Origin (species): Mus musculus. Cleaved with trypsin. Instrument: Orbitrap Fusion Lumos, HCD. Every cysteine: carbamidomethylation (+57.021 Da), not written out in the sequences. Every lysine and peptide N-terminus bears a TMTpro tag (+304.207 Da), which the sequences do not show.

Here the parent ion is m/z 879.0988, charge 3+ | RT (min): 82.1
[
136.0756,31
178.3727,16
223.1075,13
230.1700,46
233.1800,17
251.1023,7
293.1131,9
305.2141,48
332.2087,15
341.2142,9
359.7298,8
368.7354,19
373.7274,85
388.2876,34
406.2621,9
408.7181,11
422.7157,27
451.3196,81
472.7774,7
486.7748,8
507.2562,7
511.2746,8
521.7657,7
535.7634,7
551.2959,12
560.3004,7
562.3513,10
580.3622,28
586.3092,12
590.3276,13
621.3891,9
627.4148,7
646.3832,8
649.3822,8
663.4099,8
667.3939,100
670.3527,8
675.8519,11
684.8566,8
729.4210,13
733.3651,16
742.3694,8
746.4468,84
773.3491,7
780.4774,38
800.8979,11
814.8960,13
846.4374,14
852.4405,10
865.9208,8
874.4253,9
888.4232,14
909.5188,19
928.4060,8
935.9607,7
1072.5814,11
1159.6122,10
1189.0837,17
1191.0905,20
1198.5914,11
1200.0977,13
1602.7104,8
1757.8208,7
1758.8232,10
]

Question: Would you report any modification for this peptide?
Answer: Yes - phosphorylation on T4.

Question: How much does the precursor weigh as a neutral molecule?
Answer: Taking the proton mass 1.00728 off the m/z and then multiplying by 3 gives 2634.275 Da.

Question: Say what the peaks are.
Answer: 136.0756 is immonium Y, 223.1075 is int. YS-28, 251.1023 is int. YS, 293.1131 is int. YE, 305.2141 is tag ion, 332.2087 is b3(2+), 373.7274 is b4-98(2+), 406.2621 is b1, 422.7157 is b4(2+), 451.3196 is y1, 486.7748 is b6-98(2+), 535.7634 is b6(2+), 551.2959 is b7-98(2+), 562.3513 is y2-18, 580.3622 is y2, 646.3832 is b3-17, 649.3822 is y3-18, 663.4099 is b3, 667.3939 is y3, 733.3651 is b11-98(2+), 746.4468 is b4-98, 773.3491 is b11-18(2+), 780.4774 is y4, 814.8960 is b12-98(2+), 846.4374 is parent-98(3+), 909.5188 is y5, 928.4060 is b13(2+), 935.9607 is b14-98(2+), 1072.5814 is y6, 1159.6122 is y7, 1757.8208 is b13-98, 1758.8232 is b13-98 13C

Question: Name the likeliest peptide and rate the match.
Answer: TTRT(+79.97)PEEGGYSYEISEK
Probability: 99%
Close rivals: -